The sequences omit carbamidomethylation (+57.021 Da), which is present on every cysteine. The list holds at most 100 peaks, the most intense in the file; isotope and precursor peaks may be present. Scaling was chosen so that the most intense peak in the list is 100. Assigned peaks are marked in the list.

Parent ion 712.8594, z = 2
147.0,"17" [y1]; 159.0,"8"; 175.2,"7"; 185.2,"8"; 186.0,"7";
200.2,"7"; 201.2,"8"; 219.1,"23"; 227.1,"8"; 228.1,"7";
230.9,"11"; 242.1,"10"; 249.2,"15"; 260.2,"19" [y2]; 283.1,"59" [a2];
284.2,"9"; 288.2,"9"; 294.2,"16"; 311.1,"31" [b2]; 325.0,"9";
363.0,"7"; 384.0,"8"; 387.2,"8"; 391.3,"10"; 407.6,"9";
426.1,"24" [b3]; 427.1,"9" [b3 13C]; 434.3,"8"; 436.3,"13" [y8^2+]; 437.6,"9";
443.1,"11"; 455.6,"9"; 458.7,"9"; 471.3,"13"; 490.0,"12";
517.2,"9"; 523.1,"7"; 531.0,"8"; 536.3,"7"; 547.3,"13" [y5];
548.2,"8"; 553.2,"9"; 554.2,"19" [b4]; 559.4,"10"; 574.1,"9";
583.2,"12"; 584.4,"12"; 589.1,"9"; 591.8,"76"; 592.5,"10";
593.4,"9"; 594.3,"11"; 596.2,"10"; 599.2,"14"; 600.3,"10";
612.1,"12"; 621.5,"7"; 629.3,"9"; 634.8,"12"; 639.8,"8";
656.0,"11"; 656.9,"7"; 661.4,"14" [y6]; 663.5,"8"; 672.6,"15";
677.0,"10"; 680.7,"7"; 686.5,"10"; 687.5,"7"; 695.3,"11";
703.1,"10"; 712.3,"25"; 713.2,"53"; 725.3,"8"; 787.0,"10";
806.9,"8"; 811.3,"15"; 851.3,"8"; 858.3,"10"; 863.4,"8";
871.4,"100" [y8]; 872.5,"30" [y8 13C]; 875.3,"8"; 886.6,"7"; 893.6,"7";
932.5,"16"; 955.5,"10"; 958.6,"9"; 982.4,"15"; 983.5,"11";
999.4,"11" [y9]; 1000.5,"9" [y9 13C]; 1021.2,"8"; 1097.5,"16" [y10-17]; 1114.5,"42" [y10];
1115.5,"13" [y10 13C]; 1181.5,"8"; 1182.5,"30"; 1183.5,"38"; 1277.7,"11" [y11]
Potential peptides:
#1 M(ox)YDQPLNSTVLK 99%
Theoretical neutral mass: 1423.7017 Da
Backbone bonds with an ion: 8 of 11
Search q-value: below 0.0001
Protein match: RelA/SpoT domain protein (HMPREF0389_01594, D6GU04)
Measured neutral mass: 1423.704 Da
Residues the ladder does not order: P5-L6, S8-V10

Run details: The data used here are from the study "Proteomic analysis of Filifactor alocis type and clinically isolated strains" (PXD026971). The sample was obtained from Filifactor alocis. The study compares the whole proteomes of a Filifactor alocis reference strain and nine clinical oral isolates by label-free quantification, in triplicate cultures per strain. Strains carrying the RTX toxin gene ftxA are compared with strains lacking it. Recorded for this sample: material: cells; medium: fastidious anaerobe agar; time: 3 days; extract: tryptic digest (PreOmics iST). Proteolysis: trypsin. Mass spectrometer Orbitrap Fusion, fragmentation HCD. The fragment scans are low resolution (about ±0.5 m/z).